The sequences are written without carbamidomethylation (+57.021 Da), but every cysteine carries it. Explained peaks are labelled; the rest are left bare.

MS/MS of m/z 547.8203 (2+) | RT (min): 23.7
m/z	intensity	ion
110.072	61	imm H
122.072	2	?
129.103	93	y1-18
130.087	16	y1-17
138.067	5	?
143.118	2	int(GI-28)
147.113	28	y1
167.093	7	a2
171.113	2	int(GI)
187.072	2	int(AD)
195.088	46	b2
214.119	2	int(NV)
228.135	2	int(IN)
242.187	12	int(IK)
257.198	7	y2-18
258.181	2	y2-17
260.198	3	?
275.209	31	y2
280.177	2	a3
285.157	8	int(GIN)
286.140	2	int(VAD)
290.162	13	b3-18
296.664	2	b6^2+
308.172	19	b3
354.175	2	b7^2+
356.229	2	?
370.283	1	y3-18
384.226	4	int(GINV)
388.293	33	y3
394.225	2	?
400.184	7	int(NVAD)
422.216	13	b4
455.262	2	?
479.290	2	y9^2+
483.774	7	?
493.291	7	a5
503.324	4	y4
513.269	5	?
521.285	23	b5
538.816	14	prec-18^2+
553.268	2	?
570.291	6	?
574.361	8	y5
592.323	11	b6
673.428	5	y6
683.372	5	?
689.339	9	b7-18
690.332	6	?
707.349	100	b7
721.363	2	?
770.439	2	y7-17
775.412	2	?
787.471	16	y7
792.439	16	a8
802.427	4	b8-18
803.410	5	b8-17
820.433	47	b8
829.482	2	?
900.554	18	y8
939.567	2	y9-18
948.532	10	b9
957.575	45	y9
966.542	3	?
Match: HGINVADIKK
Est. probability: 0.99
Could also be: none
Modified residues: none; Mass error: +1.5 ppm; Explained intensity: 93%; Bond coverage: 9 of 9; Protein: Meiotic recombination protein DMC1/LIM15 homolog (DMC1, Q14565); Location: 30-39; Measured neutral mass: 1093.626 Da; Order not fixed by the main ion series: none

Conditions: In terms of species, the sample is from Homo sapiens. The protease used was trypsin. Note that fragmentation was by HCD.